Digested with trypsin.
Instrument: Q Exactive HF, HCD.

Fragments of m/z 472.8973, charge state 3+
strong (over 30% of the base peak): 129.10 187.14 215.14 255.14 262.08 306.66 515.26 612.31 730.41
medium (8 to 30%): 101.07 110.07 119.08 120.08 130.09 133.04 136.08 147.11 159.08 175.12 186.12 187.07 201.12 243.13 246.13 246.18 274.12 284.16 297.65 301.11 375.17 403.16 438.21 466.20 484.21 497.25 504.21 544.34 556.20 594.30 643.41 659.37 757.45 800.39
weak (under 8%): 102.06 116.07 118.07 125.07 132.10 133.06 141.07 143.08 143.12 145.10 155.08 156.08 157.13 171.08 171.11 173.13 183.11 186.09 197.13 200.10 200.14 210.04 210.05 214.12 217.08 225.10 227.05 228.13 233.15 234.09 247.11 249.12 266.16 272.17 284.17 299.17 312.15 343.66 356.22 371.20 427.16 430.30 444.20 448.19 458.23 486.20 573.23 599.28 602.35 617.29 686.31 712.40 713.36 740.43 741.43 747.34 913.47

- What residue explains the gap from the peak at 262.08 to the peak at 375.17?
  The step is 113.09; leucine or isoleucine (L/I) has residue mass 113.08 and matches it.

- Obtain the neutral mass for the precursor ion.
  1415.670 Da, calculated as (m/z − 1.00728) × 3.

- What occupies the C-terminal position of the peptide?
  K, that is, lysine.

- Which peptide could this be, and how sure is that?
  TC[Carbamidomethyl]LELSTPGSSHK, probability 0.99

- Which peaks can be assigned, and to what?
  102.06 is immonium E, 110.07 is immonium H, 129.10 is y1-H2O, 130.09 is y1-NH3, 133.04 is immonium C(cam), 147.11 is y1, 234.09 is a2, 262.08 is b2, 266.16 is y2-H2O, 284.17 is y2, 297.65 is y6-H2O(2+), 306.66 is y6(2+), 356.22 is internal LEL, 371.20 is y3, 375.17 is b3, 403.16 is internal C[Carbamidomethyl]LE, 458.23 is y4, 466.20 is internal PGSSH, 486.20 is b4-H2O, 497.25 is y5-H2O, 504.21 is b4, 515.26 is y5, 594.30 is y6-H2O, 599.28 is b5-H2O, 612.31 is y6, 617.29 is b5, 686.31 is b6-H2O, 713.36 is y7, 800.39 is y8, 913.47 is y9

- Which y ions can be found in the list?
  y1, y2, y3, y4, y5, y6, y7, y8 and y9.

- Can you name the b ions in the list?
  b2, b3, b4 and b5.

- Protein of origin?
  Apolipophorins-like (LOC116289154, A0A6P8H676, Actinia tenebrosa), residues 1035 to 1047.